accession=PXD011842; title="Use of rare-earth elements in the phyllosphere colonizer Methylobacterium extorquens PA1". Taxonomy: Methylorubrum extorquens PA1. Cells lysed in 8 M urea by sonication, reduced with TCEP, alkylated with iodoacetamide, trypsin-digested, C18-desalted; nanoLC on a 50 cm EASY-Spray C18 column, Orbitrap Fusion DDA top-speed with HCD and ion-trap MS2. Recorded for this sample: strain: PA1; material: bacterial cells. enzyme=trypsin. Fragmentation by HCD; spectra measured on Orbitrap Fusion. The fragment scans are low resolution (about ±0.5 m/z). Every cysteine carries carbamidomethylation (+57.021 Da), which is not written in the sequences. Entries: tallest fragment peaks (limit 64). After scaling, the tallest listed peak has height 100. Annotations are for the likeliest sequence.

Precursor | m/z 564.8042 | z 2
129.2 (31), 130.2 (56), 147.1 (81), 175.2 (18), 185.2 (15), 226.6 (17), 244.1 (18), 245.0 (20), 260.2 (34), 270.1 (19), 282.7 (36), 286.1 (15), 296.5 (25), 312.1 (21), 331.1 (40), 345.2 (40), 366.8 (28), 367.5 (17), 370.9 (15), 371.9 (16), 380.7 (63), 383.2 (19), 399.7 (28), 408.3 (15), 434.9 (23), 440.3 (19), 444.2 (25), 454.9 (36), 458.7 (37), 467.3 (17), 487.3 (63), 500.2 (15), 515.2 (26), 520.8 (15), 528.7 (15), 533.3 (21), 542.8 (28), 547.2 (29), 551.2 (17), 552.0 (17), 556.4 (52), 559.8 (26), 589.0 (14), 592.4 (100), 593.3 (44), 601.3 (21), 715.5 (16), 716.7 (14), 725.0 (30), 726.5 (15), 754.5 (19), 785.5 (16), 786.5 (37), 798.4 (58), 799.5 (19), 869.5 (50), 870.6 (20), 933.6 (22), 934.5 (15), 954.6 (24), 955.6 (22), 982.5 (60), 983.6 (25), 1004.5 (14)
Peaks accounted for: 129.2 a1 | 147.1 y1 | 260.2 y2 | 331.1 y3 | 487.3 b5 | 754.5 y7-NH3 | 798.4 b8 | 799.5 b8 13C | 869.5 b9 | 870.6 b9 13C | 954.6 a10 or y10-H2O | 982.5 b10 | 983.6 b10 13C
Suggested sequence: RGGSEPVDAIK - high, 95%
PTMs: none
Mass error: +0.3 ppm
Backbone bonds with an ion: 4 of 10
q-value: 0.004
Precursor neutral mass: 1127.594 Da
Order not fixed by the main ion series: R1-E5, P6-D8